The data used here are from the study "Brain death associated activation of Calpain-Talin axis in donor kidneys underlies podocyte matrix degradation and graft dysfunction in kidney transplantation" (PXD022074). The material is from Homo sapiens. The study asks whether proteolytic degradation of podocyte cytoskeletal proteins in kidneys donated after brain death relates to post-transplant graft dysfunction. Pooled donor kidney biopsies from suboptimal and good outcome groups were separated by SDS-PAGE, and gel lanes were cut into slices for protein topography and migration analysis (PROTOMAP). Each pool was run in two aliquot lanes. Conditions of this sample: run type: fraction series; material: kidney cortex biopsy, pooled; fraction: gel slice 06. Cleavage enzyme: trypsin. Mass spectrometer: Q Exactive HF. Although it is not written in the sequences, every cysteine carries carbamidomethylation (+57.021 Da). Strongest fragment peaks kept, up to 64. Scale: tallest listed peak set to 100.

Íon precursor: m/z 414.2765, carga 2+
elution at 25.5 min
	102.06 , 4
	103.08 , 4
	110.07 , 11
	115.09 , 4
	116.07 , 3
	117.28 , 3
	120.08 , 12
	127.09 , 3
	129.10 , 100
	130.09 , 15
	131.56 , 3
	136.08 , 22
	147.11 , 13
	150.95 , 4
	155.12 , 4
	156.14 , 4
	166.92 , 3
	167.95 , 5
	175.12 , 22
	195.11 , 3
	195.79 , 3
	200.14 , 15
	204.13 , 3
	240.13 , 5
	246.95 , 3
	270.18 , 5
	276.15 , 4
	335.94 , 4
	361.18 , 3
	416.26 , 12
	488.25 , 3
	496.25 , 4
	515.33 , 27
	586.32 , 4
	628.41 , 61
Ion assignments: y1+ +R (175.12); y3+ +IQ (416.26); y4+ +V (515.33); y5+ +L (628.41); b2+ +AK (200.14)
Possible peptides:
* AKLVIQR | 0.95
Formula: C37H70N12O9 | Error: -0.5 ppm | Cleavages seen: 4 of 6 | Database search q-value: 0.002 | Taxon: Homo sapiens | Measured neutral mass: 826.538 Da | Stretches of unproven order: A1-K2, I5-Q6